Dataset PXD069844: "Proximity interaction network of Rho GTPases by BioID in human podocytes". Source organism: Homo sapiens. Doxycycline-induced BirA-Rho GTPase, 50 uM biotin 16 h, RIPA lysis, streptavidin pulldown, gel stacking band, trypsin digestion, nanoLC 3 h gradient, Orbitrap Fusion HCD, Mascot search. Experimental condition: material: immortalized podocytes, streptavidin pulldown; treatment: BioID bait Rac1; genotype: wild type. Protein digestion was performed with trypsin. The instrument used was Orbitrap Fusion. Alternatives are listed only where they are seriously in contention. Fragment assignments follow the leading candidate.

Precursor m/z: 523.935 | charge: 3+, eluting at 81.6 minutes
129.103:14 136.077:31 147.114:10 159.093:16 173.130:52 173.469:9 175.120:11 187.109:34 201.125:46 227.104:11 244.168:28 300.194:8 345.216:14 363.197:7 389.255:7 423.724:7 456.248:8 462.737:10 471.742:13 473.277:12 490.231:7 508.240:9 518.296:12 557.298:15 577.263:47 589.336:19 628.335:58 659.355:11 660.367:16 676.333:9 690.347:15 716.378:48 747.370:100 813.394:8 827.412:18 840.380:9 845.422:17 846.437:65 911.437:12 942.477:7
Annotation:
147.114	y1 +K
244.168	y2 +P
345.216	y3 +T
473.277	y4 +Q
659.355	y5 +W
716.378	y6 +G
845.422	y7 +E
942.477	y8 +P
471.742	y8^2
557.298	b5
628.335	b6 +A
363.197	b7^2 +P
129.103	y1-18
456.248	y4-17
827.412	y7-18
462.737	y8-18^2
159.093	W immonium
Proposed peptides:
1. AGLK[Carboxymethyl]EAPEGWQTPK (medium)